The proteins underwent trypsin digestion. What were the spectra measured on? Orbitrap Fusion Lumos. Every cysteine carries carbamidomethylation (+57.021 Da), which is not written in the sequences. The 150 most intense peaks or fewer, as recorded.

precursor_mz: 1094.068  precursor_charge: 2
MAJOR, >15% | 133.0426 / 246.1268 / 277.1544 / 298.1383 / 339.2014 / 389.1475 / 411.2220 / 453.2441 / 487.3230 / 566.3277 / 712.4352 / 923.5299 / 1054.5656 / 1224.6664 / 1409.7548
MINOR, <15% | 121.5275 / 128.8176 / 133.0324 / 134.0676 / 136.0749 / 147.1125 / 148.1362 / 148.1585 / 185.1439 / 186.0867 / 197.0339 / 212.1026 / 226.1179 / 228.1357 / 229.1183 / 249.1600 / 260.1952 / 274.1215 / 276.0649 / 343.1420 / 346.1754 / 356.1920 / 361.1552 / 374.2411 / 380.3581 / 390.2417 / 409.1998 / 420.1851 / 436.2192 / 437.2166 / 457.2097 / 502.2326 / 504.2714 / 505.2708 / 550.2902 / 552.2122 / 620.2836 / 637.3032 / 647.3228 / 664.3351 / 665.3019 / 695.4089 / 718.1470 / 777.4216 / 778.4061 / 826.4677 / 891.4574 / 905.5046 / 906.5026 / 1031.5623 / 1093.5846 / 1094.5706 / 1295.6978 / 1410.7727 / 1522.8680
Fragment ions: 147.1125 [y1], 260.1952 [y2], 374.2411 [y3], 487.3230 [y4], 712.4352 [y6], 826.4677 [y7], 923.5299 [y8], 1054.5656 [y9], 1224.6664 [y11], 1295.6978 [y12], 1409.7548 [y13], 229.1183 [b2], 389.1475 [b3], 502.2326 [b4], 665.3019 [b5], 695.4089 [y6-NH3], 906.5026 [y8-NH3], 361.1552 [a3], 637.3032 [a5], 186.0867 [NA internal], 212.1026 [PN internal], 226.1179 [PQ internal], 228.1357 [LN internal], 246.1268 [CI-CO internal], 249.1600 [IY-CO internal], 274.1215 [CI internal], 276.0649 [DC internal], 277.1544 [IY internal], 339.2014 [PQL internal], 343.1420 [MPN internal], 356.1920 [QLN internal], 437.2166 [PNPQ internal], 453.2441 [NPQL internal], 552.2122 [DCIY internal], 566.3277 [PQLNI internal], 133.0426 [imm. C(cam)], 136.0749 [imm. Y]
Matches: {"LDCIYLNAGIMPNPQLNIK": "firm"}
Modifications: only the fixed ones
Calculated monoisotopic mass: 2186.1228 Da
Intensity explained: 73%
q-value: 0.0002
Measured neutral mass: 2186.121 Da